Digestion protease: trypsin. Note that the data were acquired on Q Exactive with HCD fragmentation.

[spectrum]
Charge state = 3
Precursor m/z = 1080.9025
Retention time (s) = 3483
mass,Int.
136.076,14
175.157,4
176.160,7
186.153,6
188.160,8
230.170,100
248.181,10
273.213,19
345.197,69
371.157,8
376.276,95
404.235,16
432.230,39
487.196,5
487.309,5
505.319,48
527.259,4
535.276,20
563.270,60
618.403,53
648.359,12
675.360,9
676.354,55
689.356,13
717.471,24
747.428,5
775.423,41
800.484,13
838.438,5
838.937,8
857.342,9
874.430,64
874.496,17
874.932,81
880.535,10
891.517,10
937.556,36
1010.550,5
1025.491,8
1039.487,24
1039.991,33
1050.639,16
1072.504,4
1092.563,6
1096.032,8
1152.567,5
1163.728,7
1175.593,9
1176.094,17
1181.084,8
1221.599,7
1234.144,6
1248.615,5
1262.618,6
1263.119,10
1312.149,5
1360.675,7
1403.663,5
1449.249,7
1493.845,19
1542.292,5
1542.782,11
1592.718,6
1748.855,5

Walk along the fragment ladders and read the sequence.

Converting the precursor at m/z 1080.9025 (3+) to neutral mass gives 3239.686 Da.

Stepping through the y ions from the C-terminus, beginning from water plus a proton (19.018):
y1 376.276: +357.258 = K(+229.16)
y2 505.319: +129.043 = E
y3 618.403: +113.084 = L/I
y4 717.471: +99.068 = V
y5 880.535: +163.064 = Y
y6 937.556: +57.021 = G
y7 1050.639: +113.083 = L/I
y8 1163.728: +113.089 = L/I
y 1493.845: +330.117 = unidentified residues
Final y -> MH+: 1746.85 = unidentified residues

b series from the N-terminal end, starting value H+ (1.007):
b1 345.197: +344.190 = D with the terminal +229.16
b2 432.230: +87.033 = S
b3 563.270: +131.040 = M
b4 676.354: +113.084 = L/I
b5 775.423: +99.069 = V
b6 874.496: +99.073 = V
b 1092.563: +218.067 = a gap consistent with A + M(+15.99), or M + S
b 1221.599: +129.036 = E

Joining the ladders at b 1221.599 and y 1493.845: 526.26 = unidentified residues

So far the sequence reads [TMT6plex]-DSMLVV[218.067 Da]E[526.26 Da][330.117 Da]LLGYVLEK[TMT6plex], with masses in place of the unread parts. Mass does not tell L from I, so L stands for either.

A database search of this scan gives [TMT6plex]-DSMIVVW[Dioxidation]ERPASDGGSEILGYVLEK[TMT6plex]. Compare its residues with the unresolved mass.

218.067: W[Dioxidation], 218.069 by calculation
526.26: RPASD, 526.250 by calculation
330.117: GGSE, 330.118 by calculation
Its calculated mass is 3239.679 Da, and the precursor gives 3239.686.

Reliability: 90%
Assigned peaks: 376.276 = y1, 505.319 = y2, 618.403 = y3, 717.471 = y4, 880.535 = y5, 937.556 = y6, 1050.639 = y7, 1163.728 = y8, 1493.845 = y12, 747.428 = y12++, 1010.550 = y17++, 345.197 = b1, 432.230 = b2, 563.270 = b3, 676.354 = b4, 775.423 = b5, 874.496 = b6, 1092.563 = b7, 1221.599 = b8, 689.356 = b9++, 874.430 = b13++, 1039.487 = b17++, 1096.032 = b18++, 1152.567 = b19++, 1181.084 = b20++, 1262.618 = b21++, 1312.149 = b22++, 487.309 = y2-H2O, 1175.593 = y19-NH3++, 1360.675 = b9-NH3, 404.235 = a2, 535.276 = a3, 648.359 = a4, 371.157 = internal PASD, 136.076 = Y immonium, 230.170 = cleaved tag, 874.932 = b13++ M+1, 1039.991 = b17++ M+1, 1176.094 = y19-NH3++ M+1, 1263.119 = b21++ M+1